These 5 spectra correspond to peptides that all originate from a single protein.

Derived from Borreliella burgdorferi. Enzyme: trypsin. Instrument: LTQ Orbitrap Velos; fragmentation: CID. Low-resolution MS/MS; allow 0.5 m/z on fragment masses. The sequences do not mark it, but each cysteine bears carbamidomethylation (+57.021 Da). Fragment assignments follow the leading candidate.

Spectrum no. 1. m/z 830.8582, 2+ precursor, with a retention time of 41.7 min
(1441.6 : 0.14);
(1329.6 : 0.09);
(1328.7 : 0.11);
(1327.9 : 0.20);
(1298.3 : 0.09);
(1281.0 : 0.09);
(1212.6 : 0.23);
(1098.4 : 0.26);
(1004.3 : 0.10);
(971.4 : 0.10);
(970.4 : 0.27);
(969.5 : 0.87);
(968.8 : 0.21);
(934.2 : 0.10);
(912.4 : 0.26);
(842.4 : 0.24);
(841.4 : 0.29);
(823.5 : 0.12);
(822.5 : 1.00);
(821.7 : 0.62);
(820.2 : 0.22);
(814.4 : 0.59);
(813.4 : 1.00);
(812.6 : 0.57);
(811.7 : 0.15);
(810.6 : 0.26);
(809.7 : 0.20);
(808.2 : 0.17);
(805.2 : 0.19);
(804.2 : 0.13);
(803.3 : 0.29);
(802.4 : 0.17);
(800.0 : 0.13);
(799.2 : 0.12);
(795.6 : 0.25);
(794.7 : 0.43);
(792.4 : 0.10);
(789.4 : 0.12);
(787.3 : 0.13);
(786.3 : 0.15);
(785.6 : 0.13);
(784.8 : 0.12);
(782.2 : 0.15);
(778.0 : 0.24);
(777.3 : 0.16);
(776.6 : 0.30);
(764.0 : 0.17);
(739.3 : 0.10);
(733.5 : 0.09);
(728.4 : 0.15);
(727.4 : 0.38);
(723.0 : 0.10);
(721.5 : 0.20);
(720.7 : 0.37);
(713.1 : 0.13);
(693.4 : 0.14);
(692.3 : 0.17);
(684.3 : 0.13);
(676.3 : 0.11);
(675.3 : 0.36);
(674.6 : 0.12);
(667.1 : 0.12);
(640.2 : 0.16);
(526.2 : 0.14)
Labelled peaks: 526.2 y4, 640.2 y5 +N, 727.4 y6 +S, 841.4 y7 +N, 912.4 y8 +A, 969.5 y9 +G, 1098.4 y10 +E, 1212.6 y11 +N, 720.7 y13^2+ +LD, 692.3 b6, 675.3 b6-NH3, 803.3 b8-NH3, 792.4 a8, 802.4 b8-H2O or y14^2+, 821.7 precursor-H2O^2+, 676.3 b6-NH3 isotope, 728.4 y6 isotope, 804.2 b8-NH3 isotope, 970.4 y9 isotope
Peptide call: GYLDNEGANSNYESK
Estimated confidence: 0.99

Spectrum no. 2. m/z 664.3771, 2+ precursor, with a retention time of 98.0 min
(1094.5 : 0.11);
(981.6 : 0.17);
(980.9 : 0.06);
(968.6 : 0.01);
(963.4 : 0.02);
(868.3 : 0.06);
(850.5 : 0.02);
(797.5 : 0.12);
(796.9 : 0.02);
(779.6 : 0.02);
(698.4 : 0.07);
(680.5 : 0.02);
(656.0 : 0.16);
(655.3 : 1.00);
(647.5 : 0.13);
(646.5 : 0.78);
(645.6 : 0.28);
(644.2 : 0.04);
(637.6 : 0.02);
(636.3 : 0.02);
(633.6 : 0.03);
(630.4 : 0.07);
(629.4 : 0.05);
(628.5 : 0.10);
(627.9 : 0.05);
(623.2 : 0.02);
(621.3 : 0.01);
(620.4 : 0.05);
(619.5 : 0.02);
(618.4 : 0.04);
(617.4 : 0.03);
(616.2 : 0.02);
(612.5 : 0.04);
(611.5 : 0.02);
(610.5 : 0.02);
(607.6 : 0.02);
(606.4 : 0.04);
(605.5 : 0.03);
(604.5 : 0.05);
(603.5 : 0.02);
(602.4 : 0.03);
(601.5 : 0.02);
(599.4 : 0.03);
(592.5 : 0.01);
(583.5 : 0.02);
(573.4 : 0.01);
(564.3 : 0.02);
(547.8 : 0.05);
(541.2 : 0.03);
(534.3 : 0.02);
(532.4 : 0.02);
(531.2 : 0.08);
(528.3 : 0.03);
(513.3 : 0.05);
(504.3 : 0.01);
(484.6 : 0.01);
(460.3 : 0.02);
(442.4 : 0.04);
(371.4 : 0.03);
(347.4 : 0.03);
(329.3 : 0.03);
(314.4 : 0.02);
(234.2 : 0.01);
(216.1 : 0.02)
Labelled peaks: 347.4 y3 +LNT, 460.3 y4 +L, 531.2 y5 +A, 630.4 y6 +V, 599.4 b5, 698.4 b6 +V, 797.5 b7 +V, 868.3 b8 +A, 981.6 b9 +L, 1094.5 b10 +L, 216.1 y2-H2O, 329.3 y3-H2O, 513.3 y5-H2O, 612.5 y6-H2O, 655.3 precursor-H2O^2+, 532.4 y5 isotope
Peptide call: EIVQEVVALLNT
Estimated confidence: 0.99

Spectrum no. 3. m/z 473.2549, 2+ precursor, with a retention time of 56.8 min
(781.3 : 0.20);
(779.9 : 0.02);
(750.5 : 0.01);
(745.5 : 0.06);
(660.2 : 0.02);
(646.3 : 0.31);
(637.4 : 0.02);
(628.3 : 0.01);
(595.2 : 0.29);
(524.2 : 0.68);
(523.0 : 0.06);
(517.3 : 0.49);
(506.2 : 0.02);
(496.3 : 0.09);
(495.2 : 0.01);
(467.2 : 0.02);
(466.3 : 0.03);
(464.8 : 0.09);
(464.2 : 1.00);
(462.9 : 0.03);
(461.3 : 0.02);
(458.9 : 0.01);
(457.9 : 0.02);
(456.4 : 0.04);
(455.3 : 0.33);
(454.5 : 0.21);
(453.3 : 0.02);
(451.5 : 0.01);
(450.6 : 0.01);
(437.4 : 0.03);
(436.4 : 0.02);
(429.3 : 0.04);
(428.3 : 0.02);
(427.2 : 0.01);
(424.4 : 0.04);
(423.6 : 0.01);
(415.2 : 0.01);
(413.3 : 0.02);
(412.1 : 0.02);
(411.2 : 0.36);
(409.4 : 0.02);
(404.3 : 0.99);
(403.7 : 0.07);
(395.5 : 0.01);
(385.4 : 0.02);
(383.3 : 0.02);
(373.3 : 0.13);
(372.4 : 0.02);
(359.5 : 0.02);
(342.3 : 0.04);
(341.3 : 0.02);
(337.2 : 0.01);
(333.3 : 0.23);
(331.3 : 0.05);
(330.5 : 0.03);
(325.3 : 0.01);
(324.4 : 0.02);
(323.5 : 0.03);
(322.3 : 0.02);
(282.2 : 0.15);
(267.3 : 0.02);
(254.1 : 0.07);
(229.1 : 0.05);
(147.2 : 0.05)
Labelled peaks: 147.2 y1 +K, 333.3 y2 +W, 404.3 y3 +A, 517.3 y4 +I, 646.3 y5 +E, 745.5 y6 +V, 373.3 y6^2+, 429.3 b4, 282.2 b3-H2O, 411.2 b4-H2O, 464.2 precursor-H2O^2+, 412.1 b4-H2O isotope
Peptide call: EAVEIAWK
Estimated confidence: 0.99

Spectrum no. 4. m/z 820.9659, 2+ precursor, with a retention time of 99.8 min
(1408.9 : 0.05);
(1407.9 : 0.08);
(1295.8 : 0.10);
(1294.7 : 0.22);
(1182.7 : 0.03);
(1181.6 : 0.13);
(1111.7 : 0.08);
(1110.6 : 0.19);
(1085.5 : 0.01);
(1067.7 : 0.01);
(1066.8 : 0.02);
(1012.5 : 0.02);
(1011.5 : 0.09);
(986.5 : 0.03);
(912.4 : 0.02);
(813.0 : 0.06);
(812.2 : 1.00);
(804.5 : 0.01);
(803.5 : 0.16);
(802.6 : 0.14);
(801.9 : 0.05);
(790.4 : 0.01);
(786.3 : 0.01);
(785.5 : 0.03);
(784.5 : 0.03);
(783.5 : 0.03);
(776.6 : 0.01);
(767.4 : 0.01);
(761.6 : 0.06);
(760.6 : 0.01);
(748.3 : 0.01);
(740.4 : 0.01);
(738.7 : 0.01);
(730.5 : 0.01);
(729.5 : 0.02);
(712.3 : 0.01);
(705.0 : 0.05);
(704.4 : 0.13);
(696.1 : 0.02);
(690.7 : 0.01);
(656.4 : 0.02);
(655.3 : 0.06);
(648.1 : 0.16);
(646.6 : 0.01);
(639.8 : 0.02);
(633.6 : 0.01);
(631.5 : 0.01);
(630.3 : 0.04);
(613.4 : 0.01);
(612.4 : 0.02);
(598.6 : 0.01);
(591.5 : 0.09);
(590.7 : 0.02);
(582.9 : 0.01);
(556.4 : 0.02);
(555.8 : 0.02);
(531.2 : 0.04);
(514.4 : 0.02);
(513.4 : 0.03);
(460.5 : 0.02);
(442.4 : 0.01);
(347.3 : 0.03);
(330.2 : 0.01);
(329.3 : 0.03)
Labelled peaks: 347.3 y3 +LNT, 531.2 y5 +AL, 630.3 y6 +V, 986.5 y9 +QEV, 655.3 b6, 783.5 b7 +Q, 912.4 b8 +E, 1011.5 b9 +V, 1110.6 b10 +V, 1181.6 b11 +A, 591.5 b11^2+, 1294.7 b12 +L, 648.1 b12^2+, 1407.9 b13 +L, 704.4 b13^2+, 513.4 y5-H2O, 812.2 precursor-H2O^2+, 631.5 y6 isotope, 656.4 b6 isotope, 1012.5 b9 isotope, 1111.7 b10 isotope, 1182.7 b11 isotope, 1295.8 b12 isotope, 1408.9 b13 isotope
Peptide call: NAKEIVQEVVALLNT
Estimated confidence: 0.99

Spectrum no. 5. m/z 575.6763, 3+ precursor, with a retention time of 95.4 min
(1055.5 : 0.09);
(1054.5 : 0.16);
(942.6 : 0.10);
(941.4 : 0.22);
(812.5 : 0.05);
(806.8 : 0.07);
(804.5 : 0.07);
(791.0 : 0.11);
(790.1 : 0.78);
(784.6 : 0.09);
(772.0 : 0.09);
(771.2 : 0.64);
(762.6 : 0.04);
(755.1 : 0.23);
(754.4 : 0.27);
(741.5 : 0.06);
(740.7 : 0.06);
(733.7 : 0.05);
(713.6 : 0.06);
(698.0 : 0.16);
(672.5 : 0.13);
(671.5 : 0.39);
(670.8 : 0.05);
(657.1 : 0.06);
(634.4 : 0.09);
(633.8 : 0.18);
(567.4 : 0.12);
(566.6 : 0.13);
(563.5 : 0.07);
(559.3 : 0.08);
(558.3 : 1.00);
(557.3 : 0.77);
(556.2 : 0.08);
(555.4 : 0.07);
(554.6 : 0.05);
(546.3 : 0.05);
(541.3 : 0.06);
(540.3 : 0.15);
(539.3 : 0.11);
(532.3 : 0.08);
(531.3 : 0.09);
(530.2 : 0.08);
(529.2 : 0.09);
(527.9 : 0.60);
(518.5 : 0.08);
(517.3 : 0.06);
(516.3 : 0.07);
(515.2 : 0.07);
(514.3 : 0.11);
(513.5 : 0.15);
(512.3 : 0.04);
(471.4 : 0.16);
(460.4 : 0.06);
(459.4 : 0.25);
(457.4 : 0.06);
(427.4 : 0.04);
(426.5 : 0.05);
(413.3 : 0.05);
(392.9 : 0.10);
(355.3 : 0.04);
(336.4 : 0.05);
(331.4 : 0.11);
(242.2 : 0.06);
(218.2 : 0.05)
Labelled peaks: 218.2 y2 +AK, 331.4 y3 +I, 459.4 y4 +Q, 671.5 y6 +VL, 784.6 y7 +L, 392.9 y7^2+, 457.4 y8^2+ +E, 657.1 y12^2+, 771.2 y14^2+ +DI, 806.8 y15^2+ +A, 413.3 b4, 812.5 b8, 941.4 b9 +E, 471.4 b9^2+, 1054.5 b10 +L, 527.9 b10^2+, 633.8 b12^2+ +VL, 698.0 b13^2+ +Q, 754.4 b14^2+ +I, 790.1 b15^2+ +A, 555.4 y5-NH3, 460.4 y4 isotope, 672.5 y6 isotope, 942.6 b9 isotope, 1055.5 b10 isotope
Peptide call: LADIKEAAELVLQIAK
Estimated confidence: 0.98

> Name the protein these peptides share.
Outer surface protein D (ospD, Q44725).

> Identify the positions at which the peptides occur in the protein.
GYLDNEGANSNYESK (38-52), EAVEIAWK (187-194), LADIKEAAELVLQIAK (227-242), NAKEIVQEVVALLNT (243-257), EIVQEVVALLNT (246-257).

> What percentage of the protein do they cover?
The coverage comes to 54 of 257 residues, or 21%.